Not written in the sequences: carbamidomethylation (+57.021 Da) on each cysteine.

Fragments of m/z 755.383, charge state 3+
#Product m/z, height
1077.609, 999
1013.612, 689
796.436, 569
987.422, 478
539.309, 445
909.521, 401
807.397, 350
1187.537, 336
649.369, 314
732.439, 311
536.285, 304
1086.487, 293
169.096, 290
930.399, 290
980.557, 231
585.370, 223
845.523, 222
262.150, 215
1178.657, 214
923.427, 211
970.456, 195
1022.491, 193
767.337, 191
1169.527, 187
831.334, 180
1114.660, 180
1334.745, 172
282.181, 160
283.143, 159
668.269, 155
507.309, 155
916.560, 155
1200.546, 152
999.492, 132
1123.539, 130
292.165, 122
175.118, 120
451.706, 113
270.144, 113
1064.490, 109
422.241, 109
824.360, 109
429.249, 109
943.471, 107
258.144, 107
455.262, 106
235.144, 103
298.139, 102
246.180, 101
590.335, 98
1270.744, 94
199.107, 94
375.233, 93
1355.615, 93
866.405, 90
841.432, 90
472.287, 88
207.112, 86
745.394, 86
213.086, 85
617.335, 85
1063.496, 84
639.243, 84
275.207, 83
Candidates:
1. YKGDGM(+15.99)YVGVTPALFINM(+15.99)KK: 0.99
Mods: oxidation on M6 and oxidation on M18; Elemental formula: C103H162N24O29S2; Bonds covered: 14 of 19; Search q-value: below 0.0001; Source protein: Outer membrane protein beta-barrel domain-containing protein (Fjoh_1517, A5FJR6); Protein's organism: Flavobacterium johnsoniae; Order taken from the database: Y1-K2, G3-M6
Peaks accounted for: 169.10: internal-PA, 199.11: internal-TP, 258.14: internal-GVT, 270.14: internal-TPA, 275.21: y2, 282.18: internal-PAL, 292.17: b2, 422.24: y3, 429.25: internal-PALF, 455.26: y7^2+, 472.29: y4-CH4SO, 507.31: y9-CH4SO^2+, 536.29: y4, 539.31: y9^2+, 585.37: y5-CH4SO, 649.37: y5, 668.27: b6, 732.44: y6-CH4SO, 767.34: b7-CH4SO, 796.44: y6, 831.33: b7, 845.52: y7-CH4SO, 866.41: b8-CH4SO, 909.52: y7, 916.56: y8-CH4SO, 923.43: b9-CH4SO, 930.40: b8, 980.56: y8, 987.42: b9, 1013.61: y9-CH4SO, 1022.49: b10-CH4SO, 1077.61: y9, 1086.49: b10, 1114.66: y10-CH4SO, 1123.54: b11-CH4SO, 1169.53: b11-H2O, 1178.66: y10, 1187.54: b11, 1270.74: y12-CH4SO, 1334.75: y12, 1355.62: b13

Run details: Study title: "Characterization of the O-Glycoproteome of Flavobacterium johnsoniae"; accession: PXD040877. Species of origin: Flavobacterium johnsoniae UW101. Sample conditions: strain: UW101; extract: SDS-PAGE gel bands, trypsin digest. For digestion, trypsin was used. The instrument was Orbitrap Fusion Lumos.